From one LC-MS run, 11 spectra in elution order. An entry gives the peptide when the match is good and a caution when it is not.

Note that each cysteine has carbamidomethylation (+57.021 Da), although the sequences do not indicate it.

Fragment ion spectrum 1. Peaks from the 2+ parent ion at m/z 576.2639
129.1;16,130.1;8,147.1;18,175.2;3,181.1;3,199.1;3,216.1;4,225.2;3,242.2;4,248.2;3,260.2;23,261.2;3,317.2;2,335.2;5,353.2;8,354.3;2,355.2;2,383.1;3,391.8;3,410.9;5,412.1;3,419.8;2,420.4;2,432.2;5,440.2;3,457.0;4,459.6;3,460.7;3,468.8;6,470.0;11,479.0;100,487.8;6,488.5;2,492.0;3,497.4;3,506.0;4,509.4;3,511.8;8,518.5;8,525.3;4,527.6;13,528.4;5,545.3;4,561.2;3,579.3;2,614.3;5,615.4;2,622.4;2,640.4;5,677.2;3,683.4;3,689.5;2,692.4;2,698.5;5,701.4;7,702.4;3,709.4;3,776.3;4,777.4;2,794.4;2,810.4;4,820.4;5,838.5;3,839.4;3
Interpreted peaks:
m/z 147.1: y_1
m/z 260.2: y_2
m/z 432.2: y_4
m/z 545.3: y_5
m/z 216.1: b_2
m/z 353.2: b_3
m/z 440.2: b_4
m/z 129.1: y_1-H2O
m/z 242.2: y_2-H2O
m/z 614.3: y_6-H3PO4
m/z 701.4: y_7-H3PO4
m/z 838.5: y_8-H3PO4
m/z 199.1: b_2-NH3
m/z 335.2: b_3-H2O
m/z 622.4: b_6-H3PO4
m/z 794.4: b_8-H3PO4
m/z 579.3: a_5
m/z 527.6: prec-H3PO4++
m/z 354.3: b_3 13C
m/z 615.4: y_6-H3PO4 13C
Match: SQHSS(ph)IGDLK - good; alternatively SQHS(ph)SIGDLK - speculative
Positional isomers that this scan does not fully resolve.
Precursor error: +9.8 ppm; Order taken from the database: S1-Q2, G7-D8

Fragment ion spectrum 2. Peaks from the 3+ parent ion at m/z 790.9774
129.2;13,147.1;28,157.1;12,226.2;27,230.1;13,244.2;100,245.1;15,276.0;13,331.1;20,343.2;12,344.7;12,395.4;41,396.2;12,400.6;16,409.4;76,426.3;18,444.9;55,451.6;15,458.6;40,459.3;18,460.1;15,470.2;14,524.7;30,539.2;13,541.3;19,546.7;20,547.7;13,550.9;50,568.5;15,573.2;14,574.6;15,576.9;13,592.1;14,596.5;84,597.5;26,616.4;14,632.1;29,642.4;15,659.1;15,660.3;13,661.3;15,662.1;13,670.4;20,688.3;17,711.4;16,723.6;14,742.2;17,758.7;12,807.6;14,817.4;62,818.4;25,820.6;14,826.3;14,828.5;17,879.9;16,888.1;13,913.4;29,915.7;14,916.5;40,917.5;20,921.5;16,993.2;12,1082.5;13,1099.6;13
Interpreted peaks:
m/z 147.1: y_1
m/z 244.2: y_2
m/z 157.1: b_2
m/z 688.3: b_6
m/z 344.7: b_6++
m/z 817.4: b_7
m/z 409.4: b_7++
m/z 916.5: b_8
m/z 458.6: b_8++
m/z 596.5: b_10++
m/z 226.2: y_2-H2O
m/z 426.3: y_4-H3PO4
m/z 541.3: y_5-H3PO4
m/z 642.4: y_6-H3PO4
m/z 1082.5: y_10-H3PO4
m/z 444.9: b_12-H3PO4+++
m/z 129.2: a_2 or y_1-H2O
m/z 758.7: prec-H3PO4+++
m/z 818.4: b_7 13C
m/z 917.5: b_8 13C
Match: VGQHEHEVCDAS(ph)DSTDS(ph)IPK - tentative; alternatively VGQHEHEVCDASDS(ph)TDS(ph)IPK - tentative
Positional isomers that this scan does not fully resolve.

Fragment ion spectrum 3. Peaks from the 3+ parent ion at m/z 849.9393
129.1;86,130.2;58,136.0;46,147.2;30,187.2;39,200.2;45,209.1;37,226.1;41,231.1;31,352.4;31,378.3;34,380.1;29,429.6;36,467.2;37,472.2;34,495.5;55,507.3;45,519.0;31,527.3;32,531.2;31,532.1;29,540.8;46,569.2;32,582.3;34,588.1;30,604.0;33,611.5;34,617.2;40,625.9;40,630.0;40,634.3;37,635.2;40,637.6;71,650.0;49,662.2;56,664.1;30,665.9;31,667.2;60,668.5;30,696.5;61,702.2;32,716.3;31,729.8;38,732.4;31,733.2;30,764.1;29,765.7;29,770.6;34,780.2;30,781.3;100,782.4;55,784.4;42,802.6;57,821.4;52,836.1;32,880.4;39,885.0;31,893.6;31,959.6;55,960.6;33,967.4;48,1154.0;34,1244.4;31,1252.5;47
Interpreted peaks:
m/z 147.2: y_1
m/z 378.3: y_3
m/z 507.3: y_4
m/z 667.2: y_5
m/z 781.3: y_6
m/z 880.4: y_7
m/z 967.4: y_8
m/z 664.1: y_11++
m/z 472.2: b_4
m/z 611.5: b_10++
m/z 226.1: b_2-H2O
m/z 782.4: y_6 13C
Match: ENNNGS(ph)DDES(ph)DDESVNCEACK - good; alternatively ENNNGSDDES(ph)DDES(ph)VNCEACK - speculative; alternatively ENNNGS(ph)DDESDDES(ph)VNCEACK - speculative
Positional isomers that this scan does not fully resolve.
Precursor error: +9.3 ppm; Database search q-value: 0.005; Order taken from the database: E1-N4, G5-S10, D11-E13, A19-C20

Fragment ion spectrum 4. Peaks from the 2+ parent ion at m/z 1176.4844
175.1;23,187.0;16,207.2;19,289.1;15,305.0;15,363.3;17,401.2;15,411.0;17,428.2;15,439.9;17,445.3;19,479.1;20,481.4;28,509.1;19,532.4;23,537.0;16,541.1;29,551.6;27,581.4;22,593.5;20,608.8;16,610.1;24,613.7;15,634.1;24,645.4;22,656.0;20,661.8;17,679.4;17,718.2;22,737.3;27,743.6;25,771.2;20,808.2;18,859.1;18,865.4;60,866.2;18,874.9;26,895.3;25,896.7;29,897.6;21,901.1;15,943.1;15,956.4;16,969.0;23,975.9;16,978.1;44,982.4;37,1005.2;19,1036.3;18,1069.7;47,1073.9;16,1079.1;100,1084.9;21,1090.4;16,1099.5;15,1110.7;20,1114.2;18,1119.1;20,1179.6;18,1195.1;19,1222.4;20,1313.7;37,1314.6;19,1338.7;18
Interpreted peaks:
m/z 175.1: y_1
m/z 363.3: y_3
m/z 808.2: y_8
m/z 895.3: y_9
m/z 982.4: y_10
m/z 865.4: y_17-H3PO4++
m/z 428.2: b_5-H3PO4
Match: S(ph)DSGVHS(ph)PITDNSSVASSTTSR - fair; alternatively SDS(ph)GVHS(ph)PITDNSSVASSTTSR - speculative
Positional isomers that this scan does not fully resolve.

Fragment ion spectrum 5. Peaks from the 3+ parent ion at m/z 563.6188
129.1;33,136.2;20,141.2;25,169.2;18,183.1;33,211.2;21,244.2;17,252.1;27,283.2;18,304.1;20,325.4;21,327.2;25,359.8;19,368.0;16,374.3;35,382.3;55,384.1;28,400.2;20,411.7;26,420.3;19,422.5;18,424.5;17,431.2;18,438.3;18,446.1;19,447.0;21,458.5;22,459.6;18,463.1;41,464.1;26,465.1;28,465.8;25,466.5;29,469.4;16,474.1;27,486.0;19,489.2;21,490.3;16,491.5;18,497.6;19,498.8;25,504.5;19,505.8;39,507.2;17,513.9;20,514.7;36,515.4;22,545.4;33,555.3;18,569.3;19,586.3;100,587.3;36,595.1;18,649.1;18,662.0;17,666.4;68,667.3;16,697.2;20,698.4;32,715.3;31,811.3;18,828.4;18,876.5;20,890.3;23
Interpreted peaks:
m/z 374.3: y_3
m/z 489.2: y_4
m/z 586.3: y_5
m/z 715.3: y_6
m/z 828.4: y_7
m/z 463.1: y_8++
m/z 498.8: y_9++
m/z 431.2: b_8++
m/z 129.1: y_1-H2O
m/z 569.3: y_5-NH3
m/z 169.2: b_2-H3PO4
m/z 382.3: b_8-H3PO4++
m/z 876.5: b_9-H3PO4
m/z 666.4: b_13-H3PO4++ or b_7-H3PO4
m/z 587.3: y_5 13C
Match: S(ph)VSKPNAPLEPDNIK - good; alternatively SVS(ph)KPNAPLEPDNIK - speculative
Positional isomers that this scan does not fully resolve.
Precursor error: +9.7 ppm; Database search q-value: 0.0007; Order taken from the database: S1-N6, N13-K15

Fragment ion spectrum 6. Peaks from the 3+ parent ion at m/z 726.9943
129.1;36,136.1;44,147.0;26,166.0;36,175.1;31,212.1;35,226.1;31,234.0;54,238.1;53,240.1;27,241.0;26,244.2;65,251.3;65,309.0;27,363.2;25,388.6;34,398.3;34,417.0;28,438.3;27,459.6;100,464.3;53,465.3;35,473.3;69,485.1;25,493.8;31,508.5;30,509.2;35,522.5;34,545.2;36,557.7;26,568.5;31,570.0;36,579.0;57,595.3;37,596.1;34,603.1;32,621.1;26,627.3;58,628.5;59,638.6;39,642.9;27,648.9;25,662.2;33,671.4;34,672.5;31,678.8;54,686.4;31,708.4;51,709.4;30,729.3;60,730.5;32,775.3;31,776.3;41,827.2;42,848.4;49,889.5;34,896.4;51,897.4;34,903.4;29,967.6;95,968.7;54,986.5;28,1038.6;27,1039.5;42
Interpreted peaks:
m/z 175.1: y_1
m/z 363.2: y_3
m/z 464.3: y_4
m/z 627.3: y_5
m/z 595.3: b_5
m/z 708.4: b_6
m/z 522.5: b_9++
m/z 557.7: b_10++
m/z 896.4: y_8-H3PO4
m/z 1038.6: y_10-H3PO4
m/z 848.4: b_8-H3PO4
m/z 473.3: b_9-H3PO4++
m/z 136.1: immonium Y
m/z 709.4: b_6 13C
m/z 897.4: y_8-H3PO4 13C
Match: IHSEQLAS(ph)PAAS(ph)VTYTTSR - tentative; alternatively IHSEQLAS(ph)PAASVT(ph)YTTSR - tentative
Positional isomers that this scan does not fully resolve.

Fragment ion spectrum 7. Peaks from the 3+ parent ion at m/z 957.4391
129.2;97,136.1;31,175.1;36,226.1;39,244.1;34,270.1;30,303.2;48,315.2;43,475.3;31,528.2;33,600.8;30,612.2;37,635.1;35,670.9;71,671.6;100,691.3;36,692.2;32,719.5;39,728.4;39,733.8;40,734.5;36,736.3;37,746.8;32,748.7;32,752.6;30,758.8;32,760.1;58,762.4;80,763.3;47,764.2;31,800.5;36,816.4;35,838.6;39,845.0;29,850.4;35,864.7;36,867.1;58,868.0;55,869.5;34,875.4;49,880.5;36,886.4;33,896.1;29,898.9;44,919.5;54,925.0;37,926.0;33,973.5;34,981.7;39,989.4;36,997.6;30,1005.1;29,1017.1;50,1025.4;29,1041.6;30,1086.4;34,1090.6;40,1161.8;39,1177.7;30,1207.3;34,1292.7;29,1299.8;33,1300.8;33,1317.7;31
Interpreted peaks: no assignments
Match: no confident match

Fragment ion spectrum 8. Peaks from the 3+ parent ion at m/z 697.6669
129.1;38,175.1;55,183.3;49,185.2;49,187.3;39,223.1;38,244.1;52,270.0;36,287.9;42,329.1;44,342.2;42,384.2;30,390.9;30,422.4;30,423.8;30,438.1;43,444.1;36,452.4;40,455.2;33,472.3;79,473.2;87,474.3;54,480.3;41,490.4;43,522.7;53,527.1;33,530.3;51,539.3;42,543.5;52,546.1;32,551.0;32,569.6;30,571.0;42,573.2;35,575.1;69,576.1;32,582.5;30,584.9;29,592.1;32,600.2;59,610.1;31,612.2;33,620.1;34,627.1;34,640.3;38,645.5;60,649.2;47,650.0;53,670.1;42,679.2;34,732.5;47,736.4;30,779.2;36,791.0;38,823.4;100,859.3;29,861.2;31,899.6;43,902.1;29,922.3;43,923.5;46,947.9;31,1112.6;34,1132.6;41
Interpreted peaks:
m/z 175.1: y_1
m/z 472.3: y_4
m/z 573.2: y_5
m/z 736.4: y_6
m/z 823.4: y_7
m/z 922.3: y_8
m/z 1132.6: y_10
m/z 244.1: b_3
m/z 584.9: b_10++
m/z 859.3: b_15++
m/z 902.1: b_16++
m/z 129.1: a_2
Match: VGSNT(ph)PRS(ph)PLVSYTPSLR - tentative; alternatively VGS(ph)NTPRS(ph)PLVSYTPSLR - speculative; alternatively VGS(ph)NT(ph)PRSPLVSYTPSLR - speculative
Positional isomers that this scan does not fully resolve.

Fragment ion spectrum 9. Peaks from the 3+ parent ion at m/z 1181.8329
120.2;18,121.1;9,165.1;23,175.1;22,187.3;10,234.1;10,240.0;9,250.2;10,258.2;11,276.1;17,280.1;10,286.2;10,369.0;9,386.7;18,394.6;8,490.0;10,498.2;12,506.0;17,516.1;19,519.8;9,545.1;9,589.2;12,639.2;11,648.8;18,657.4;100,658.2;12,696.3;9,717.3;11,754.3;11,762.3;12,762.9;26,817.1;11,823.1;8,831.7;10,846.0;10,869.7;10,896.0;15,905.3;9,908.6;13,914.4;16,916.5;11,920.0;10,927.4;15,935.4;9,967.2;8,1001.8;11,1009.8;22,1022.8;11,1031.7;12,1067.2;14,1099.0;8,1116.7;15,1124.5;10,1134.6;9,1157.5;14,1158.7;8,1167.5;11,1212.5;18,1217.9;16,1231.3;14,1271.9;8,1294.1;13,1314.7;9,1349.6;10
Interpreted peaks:
m/z 175.1: y_1
m/z 386.7: y_6++
m/z 657.4: y_11++
m/z 846.0: y_14++
m/z 276.1: b_2
m/z 506.0: b_4
m/z 754.3: y_6-H2O
m/z 1099.0: y_19-H3PO4++
m/z 1231.3: b_11-H2O
m/z 1001.8: b_17-H2O++
Match: FQDDEQNAGEDDNDIM(ox)S(ph)PLPADEEAELQRR - good
Precursor error: +9.9 ppm; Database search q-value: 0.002; Order taken from the database: F1-Q2, E5-M16, S17-L19, P20-E24, A25-R29

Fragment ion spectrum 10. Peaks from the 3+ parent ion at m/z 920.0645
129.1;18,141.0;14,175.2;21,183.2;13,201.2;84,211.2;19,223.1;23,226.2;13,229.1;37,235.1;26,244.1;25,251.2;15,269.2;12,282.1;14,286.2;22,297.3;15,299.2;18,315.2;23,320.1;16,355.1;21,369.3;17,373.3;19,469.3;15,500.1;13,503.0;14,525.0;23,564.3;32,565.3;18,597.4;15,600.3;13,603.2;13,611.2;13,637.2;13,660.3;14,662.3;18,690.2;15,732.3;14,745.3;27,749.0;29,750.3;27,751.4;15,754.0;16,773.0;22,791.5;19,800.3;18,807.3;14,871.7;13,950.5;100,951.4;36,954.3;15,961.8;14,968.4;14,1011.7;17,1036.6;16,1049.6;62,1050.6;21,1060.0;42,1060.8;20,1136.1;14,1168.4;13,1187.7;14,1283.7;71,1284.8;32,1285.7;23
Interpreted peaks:
m/z 175.2: y_1
m/z 564.3: y_4
m/z 950.5: y_8
m/z 1049.6: y_9
m/z 1283.7: y_11
m/z 807.3: y_14++
m/z 229.1: b_2
m/z 286.2: b_3
m/z 373.3: b_4
m/z 211.2: b_2-H2O
m/z 355.1: b_4-H2O
m/z 201.2: a_2
m/z 750.3: y_13++ or y_6
m/z 951.4: y_8 13C
m/z 1050.6: y_9 13C
m/z 1284.8: y_11 13C
Match: DIGSTS(ph)PDYENSEPHVAEADFLER - tentative; alternatively DIGSTSPDY(ph)ENSEPHVAEADFLER - speculative; alternatively DIGST(ph)SPDYENSEPHVAEADFLER - speculative
Positional isomers that this scan does not fully resolve.

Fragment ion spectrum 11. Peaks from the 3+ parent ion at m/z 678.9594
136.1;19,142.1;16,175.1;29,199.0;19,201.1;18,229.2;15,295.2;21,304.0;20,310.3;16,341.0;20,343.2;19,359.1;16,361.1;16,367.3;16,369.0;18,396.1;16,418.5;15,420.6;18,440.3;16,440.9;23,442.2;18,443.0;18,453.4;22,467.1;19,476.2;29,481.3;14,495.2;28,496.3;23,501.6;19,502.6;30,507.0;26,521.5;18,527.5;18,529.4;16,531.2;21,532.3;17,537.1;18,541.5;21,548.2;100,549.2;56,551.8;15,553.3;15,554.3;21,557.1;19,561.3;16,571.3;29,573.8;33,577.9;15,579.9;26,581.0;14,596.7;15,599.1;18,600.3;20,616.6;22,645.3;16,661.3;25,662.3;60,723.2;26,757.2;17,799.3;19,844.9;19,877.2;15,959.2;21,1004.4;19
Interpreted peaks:
m/z 175.1: y_1
m/z 548.2: y_4
m/z 662.3: y_5
m/z 1004.4: y_8
m/z 573.8: b_11++
m/z 531.2: y_4-NH3
m/z 645.3: y_5-NH3
m/z 361.1: b_4-H3PO4
m/z 476.2: b_5-H3PO4
m/z 304.0: y_2 or b_3-H3PO4
m/z 136.1: immonium Y
Match: AYS(ph)GDISAADDNLNPFER - fair; alternatively AYSGDIS(ph)AADDNLNPFER - speculative; alternatively AY(ph)SGDISAADDNLNPFER - speculative
Positional isomers that this scan does not fully resolve.

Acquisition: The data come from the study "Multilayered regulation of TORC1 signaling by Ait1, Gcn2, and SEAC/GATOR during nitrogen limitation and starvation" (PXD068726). Source organism: Saccharomyces cerevisiae. Peptides were produced with trypsin as the protease. The data come from Orbitrap Fusion Lumos. MS2 resolution: low (0.5 m/z tolerance).